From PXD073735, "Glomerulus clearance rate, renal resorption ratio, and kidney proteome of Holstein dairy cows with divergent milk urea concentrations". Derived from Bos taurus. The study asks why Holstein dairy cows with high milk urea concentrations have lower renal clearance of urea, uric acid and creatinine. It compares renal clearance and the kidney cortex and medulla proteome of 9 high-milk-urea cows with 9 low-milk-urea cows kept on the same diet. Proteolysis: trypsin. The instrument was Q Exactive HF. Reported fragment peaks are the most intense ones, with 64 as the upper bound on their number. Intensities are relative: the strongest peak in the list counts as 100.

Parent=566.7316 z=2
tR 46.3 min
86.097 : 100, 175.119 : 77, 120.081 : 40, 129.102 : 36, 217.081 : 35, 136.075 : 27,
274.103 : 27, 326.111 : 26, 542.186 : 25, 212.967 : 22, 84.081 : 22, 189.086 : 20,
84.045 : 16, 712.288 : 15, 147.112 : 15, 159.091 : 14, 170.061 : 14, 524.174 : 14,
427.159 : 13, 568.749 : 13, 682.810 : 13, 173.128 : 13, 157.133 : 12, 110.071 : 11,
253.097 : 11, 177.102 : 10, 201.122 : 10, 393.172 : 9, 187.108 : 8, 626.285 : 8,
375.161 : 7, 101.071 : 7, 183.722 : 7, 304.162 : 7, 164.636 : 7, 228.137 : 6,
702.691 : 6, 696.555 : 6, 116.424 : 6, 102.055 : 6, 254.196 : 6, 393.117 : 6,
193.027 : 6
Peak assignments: 175.119 y1; 326.111 y2; 427.159 y3; 542.186 y4; 712.288 y6; 217.081 b2; 274.103 b3; 524.174 y4-18; 189.086 a2; 86.097 Imm-L/I; 120.081 Imm-F
Best hit: TDGFGIDTC(+47.98)R (90%)
Elemental formula: C44H69N13O20S
Backbone bonds with an ion: 7 of 9
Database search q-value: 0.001
From protein: Calpain small subunit 1 (CAPNS1, P13135)
Residues: 131-140
Observed mass: 1131.449 Da